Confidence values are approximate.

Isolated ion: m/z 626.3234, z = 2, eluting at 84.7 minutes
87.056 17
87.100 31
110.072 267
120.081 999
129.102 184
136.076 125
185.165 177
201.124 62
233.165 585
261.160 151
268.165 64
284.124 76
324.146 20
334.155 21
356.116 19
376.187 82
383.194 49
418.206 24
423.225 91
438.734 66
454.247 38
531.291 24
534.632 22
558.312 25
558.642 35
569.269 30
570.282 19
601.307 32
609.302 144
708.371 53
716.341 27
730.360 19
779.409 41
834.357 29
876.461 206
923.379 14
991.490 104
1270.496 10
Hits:
  FLDPAVWFEK	near certain
PTMs: none
Formula: C63H86N12O15
Precursor mass error: -1.0 ppm
Share of listed intensity explained: 75%
Backbone bonds with an ion: 6 of 9
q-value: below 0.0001
Organism: Mus musculus
Residues whose order the peaks leave open: F1-L2, F8-K10
Ions assigned:
m/z 120.08: Imm-F
m/z 129.10: y1-H2O
m/z 233.17: a2
m/z 261.16: b2
m/z 268.17: int(PAV)
m/z 284.12: int(DPA)
m/z 334.16: int(WF)
m/z 376.19: b3
m/z 383.19: int(DPAV)
m/z 423.23: y3
m/z 438.73: y7^2
m/z 454.25: int(PAVW)
m/z 609.30: y4
m/z 708.37: y5
m/z 730.36: int(PAVWFE)
m/z 779.41: y6
m/z 876.46: y7
m/z 991.49: y8

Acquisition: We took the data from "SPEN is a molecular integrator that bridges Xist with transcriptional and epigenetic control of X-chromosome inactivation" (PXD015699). Species: Mus musculus. Sample details: material: nuclear extract; extract: GFP-trap immunoprecipitate. Digest: trypsin. Spectra from Q Exactive HF-X, fragmentation method HCD.